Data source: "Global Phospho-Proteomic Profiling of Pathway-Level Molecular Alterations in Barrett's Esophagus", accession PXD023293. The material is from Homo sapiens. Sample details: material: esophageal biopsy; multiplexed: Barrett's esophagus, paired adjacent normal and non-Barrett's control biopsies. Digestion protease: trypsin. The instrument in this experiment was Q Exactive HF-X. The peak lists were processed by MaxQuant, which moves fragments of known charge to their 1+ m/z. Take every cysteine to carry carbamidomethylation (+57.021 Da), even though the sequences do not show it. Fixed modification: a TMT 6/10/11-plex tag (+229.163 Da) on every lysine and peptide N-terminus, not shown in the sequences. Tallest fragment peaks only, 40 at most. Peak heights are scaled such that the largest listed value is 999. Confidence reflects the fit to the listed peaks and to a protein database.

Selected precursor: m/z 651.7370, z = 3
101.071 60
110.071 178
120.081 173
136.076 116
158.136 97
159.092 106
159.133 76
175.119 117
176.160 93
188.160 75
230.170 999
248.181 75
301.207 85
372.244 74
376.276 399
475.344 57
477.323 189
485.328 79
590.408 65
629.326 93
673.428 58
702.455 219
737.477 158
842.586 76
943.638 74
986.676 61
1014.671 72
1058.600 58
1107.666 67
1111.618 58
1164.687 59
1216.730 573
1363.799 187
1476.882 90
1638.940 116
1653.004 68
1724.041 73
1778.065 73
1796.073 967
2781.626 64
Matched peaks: y1 +K = 376.276 | y2 +T = 477.323 | y3 +I = 590.408 | y4 +F = 737.477 | y8 = 1111.618 | y11 +ALK = 1653.004 | b1 +A = 301.207 | b2 +A = 372.244 | b3 +L = 485.328 | b4 +K = 842.586 | b5 +T = 943.638 | b6 +A = 1014.671 | b8 +SD = 1216.730 | b9 +F = 1363.799 | b10 +I = 1476.882 | a6 = 986.676 | imm(F) = 120.081 | tag ion = 230.170
Best hit: AALKTASDFITK
Conf.: firm
Calculated monoisotopic mass: 1952.1915 Da | Mass error: -1.2 ppm | Matched intensity: 55% | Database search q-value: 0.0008 | Source protein: Gelsolin (GSN, P06396) | Taxon: Homo sapiens